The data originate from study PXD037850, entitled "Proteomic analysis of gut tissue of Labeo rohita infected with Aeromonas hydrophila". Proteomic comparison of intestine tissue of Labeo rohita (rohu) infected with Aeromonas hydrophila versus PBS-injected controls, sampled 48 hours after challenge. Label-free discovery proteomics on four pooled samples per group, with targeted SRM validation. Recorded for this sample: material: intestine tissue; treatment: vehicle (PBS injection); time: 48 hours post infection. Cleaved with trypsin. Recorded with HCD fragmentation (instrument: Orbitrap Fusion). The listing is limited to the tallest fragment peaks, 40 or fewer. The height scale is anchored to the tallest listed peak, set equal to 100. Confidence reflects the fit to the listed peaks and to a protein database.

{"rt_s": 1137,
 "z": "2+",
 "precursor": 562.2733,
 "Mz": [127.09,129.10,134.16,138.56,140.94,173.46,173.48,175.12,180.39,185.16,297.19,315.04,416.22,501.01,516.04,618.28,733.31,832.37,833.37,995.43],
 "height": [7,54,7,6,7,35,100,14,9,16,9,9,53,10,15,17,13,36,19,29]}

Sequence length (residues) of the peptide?
Peptide length = 10 residues.

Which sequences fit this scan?
KYVDSDPSGR (high, 99%)

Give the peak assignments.
y1+	175.12
y4+	416.22
y6+	618.28
y7+	733.31
y8+	832.37
y9+	995.43

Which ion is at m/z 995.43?
That's y9+ at m/z 995.43, in other words the last 9 residues (YVDSDPSGR), charge 1+.